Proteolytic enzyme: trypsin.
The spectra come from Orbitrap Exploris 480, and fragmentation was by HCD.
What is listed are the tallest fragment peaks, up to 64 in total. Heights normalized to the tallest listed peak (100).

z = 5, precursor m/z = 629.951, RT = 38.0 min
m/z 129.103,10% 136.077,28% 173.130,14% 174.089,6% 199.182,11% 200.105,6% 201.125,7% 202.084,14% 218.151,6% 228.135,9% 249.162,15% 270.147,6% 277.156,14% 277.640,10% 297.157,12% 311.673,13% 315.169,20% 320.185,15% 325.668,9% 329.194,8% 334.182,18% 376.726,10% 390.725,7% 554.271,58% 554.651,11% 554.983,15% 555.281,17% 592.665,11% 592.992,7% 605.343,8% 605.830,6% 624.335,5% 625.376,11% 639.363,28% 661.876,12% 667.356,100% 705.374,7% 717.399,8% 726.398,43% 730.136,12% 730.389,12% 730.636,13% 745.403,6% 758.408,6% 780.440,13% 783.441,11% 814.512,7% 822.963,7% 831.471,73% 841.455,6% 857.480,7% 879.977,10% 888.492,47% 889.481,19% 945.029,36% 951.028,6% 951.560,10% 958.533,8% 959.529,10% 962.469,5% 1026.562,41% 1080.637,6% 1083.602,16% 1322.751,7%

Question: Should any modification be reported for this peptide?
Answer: No modification to report.

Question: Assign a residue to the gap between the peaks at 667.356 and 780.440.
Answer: That is a gap of 113.084, so it matches leucine or isoleucine (L/I) (residue mass 113.084).

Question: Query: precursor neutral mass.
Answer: Result 3144.719 Da; calc: (m/z − 1.00728) × 5.

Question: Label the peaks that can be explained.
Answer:
218.151  y_2
814.512  y_7
1080.637  y_9
605.343  y_10(2+)
1322.751  y_11
661.876  y_11(2+)
726.398  y_12(2+)
831.471  y_14(2+)
554.651  y_14(3+)
888.492  y_15(2+)
592.665  y_15(3+)
945.029  y_16(2+)
1026.562  y_17(2+)
554.271  b_5
277.640  b_5(2+)
667.356  b_6
334.182  b_6(2+)
780.440  b_7
390.725  b_7(2+)
129.103  y_1-H2O
201.125  y_2-NH3
717.399  y_12-H2O(2+)
822.963  y_14-NH3(2+)
879.977  y_15-NH3(2+)
325.668  b_6-NH3(2+)
639.363  a_6
174.089  int(NS-CO)
200.105  int(QA)
202.084  int(NS)
228.135  int(NI)
249.162  int(LY-CO)
277.156  int(LY)
297.157  int(INS-H2O)
315.169  int(INS)
136.077  Imm-Y
554.983  y_14(3+) 13C

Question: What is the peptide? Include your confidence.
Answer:
#1 GREPNIINSLYLNPLELEEHNLKLQAK, 99%

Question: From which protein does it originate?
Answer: Ketoisovalerate oxidoreductase subunit VorB (DEACI_2534, A0A8S0W3Y4), residues 202 to 228.